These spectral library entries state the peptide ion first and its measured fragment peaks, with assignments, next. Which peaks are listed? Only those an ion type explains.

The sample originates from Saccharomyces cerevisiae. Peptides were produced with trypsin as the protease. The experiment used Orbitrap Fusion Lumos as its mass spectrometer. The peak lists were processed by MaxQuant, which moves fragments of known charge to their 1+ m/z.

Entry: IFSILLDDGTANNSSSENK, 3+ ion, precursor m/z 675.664
199.181/33 "int(IL-CO)"
201.123/51 "int(SI)"
227.176/21 "int(IL)"
229.119/22 "int(LD)"
233.165/93 "a2"
261.159/74 "b2"
314.208/42 "int(SIL)"
330.182/58 "b3-H2O"
342.203/40 "int(LLD)"
348.193/46 "b3"
433.282/21 "a4"
443.266/30 "b4-H2O"
461.277/23 "b4"
477.231/26 "y4"
556.349/19 "b5-H2O"
564.263/56 "y5"
574.361/15 "b5"
651.297/67 "y6"
748.314/14 "y7-NH3"
765.340/57 "y7"
862.356/32 "y8-NH3"
879.382/100 "y8"
933.392/31 "y9-NH3"
950.419/69 "y9"
1108.490/25 "y11"
1223.512/16 "y12"
1320.526/39 "y13-H2O"
1338.542/42 "y13"
1433.612/16 "y14-H2O"
1451.624/15 "y14"
Estimated confidence: 99%

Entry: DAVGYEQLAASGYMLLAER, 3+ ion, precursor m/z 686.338
187.071/46 "b2"
286.136/20 "b3"
304.162/13 "y2"
375.201/80 "y3"
478.194/13 "int(GYEQ)"
488.283/62 "y4"
601.367/100 "y5"
732.408/94 "y6"
763.327/13 "b7"
876.412/18 "b8"
895.472/29 "y7"
947.448/12 "b9"
952.493/86 "y8"
1018.487/13 "b10"
1039.527/100 "y9"
1110.563/73 "y10"
1144.526/14 "b12-H2O"
1181.600/78 "y11"
1294.691/15 "y12"
Estimated confidence: 99%

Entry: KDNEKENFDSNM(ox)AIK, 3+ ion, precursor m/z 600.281
260.197/32 "y2"
331.234/22 "y3"
359.118/19 "int(DNE)"
372.679/18 "b6(2+)"
470.191/23 "b4-NH3"
487.214/38 "b4"
552.238/28 "b9-NH3(2+)"
615.347/26 "y6-CH4SO"
661.287/32 "b11(2+)"
679.342/74 "y6"
730.375/44 "y7-CH4SO"
778.355/25 "y13(2+)"
794.374/95 "y7"
941.438/29 "y8"
991.485/28 "y9-CH4SO"
1606.742/73 "y14-CH4SO"
1670.734/100 "y14"
Estimated confidence: 99%